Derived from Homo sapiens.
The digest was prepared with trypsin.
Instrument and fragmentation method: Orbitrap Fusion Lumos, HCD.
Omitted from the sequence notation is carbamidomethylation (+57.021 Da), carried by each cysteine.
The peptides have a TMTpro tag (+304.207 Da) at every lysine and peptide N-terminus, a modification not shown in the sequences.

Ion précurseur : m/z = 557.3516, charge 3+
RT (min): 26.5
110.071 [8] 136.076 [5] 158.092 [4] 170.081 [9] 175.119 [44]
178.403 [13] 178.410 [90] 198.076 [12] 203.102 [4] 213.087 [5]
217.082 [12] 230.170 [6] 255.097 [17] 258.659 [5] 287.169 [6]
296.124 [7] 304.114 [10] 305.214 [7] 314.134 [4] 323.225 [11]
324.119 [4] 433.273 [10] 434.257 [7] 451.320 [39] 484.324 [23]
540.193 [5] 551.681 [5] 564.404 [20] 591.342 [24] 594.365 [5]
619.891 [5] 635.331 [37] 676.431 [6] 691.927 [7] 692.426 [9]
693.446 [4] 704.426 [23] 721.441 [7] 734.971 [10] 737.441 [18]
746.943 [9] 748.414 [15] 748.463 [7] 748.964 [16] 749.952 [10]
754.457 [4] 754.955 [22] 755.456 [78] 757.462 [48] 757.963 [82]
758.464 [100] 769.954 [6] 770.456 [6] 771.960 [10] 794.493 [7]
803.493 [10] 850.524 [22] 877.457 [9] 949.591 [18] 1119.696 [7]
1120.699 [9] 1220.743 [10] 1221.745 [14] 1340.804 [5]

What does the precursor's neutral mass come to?
1669.033 Da, the result of (m/z minus 1.00728) times 3.

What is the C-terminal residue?
Arginine, i.e. R.

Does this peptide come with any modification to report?
No, nothing to report.

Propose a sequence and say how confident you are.
QTGIVLNRPVLR (prob. 99%)

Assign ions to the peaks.
175.119 [y1 +R] | 484.324 [y4 +PVL] | 433.273 [b1 +Q] | 591.342 [b3 +TG] | 704.426 [b4 +I] | 803.493 [b5 +V] | 691.927 [b10++] | 748.463 [b11++ +L] | 158.092 [y1-NH3] | 737.441 [y6-NH3] | 850.524 [y7-NH3] | 949.591 [y8-NH3] | 1119.696 [y10-NH3] | 1220.743 [y11-NH3] | 676.431 [a4] | 551.681 [precursor-NH3+++] | 305.214 [cleaved tag] | 692.426 [b10++ isotope] | 1120.699 [y10-NH3 isotope] | 1221.745 [y11-NH3 isotope]

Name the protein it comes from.
Splicing factor 3B subunit 2 (SF3B2, Q13435), residues 60 to 71.

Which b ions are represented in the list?
b1, b3, b4, b5, b10 and b11.